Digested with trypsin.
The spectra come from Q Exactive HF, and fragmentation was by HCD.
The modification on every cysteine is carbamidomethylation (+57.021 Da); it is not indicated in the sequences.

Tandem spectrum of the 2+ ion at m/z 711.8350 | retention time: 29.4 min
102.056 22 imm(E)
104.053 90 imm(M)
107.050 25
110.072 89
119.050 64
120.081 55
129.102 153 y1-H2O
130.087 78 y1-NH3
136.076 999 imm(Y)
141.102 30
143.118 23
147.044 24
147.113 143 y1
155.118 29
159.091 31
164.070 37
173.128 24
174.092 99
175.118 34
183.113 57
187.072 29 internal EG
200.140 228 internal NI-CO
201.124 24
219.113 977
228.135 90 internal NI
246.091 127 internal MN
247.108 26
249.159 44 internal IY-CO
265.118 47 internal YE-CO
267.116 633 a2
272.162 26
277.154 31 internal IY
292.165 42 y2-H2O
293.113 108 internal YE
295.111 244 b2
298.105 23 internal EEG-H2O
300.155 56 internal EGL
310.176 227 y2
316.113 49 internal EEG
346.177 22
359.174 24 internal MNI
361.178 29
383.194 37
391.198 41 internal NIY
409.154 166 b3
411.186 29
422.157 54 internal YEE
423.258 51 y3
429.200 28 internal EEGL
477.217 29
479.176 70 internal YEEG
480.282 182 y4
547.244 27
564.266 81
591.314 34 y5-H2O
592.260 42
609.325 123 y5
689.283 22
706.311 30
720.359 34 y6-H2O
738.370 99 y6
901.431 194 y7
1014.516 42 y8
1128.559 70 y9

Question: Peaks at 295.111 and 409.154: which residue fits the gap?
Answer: The step is 114.043; asparagine (N) has residue mass 114.043 and matches it.

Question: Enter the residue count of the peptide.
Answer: Peptide length = 11 residues.

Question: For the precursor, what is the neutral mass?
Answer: Applying (m/z − 1.00728) × 2 yields 1421.655 Da.

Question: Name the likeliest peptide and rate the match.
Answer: YMNIYEEGLYK
Certainty: 99%

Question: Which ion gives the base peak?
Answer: m/z 136.076 represents imm(Y), namely the immonium ion of tyrosine.

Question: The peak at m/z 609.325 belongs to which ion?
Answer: Peak m/z 609.325 -> y5: the last 5 residues (EGLYK), charge 1+.

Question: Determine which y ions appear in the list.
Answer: y1, y2, y3, y4, y5, y6, y7, y8 and y9.

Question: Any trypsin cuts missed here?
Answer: No site was missed.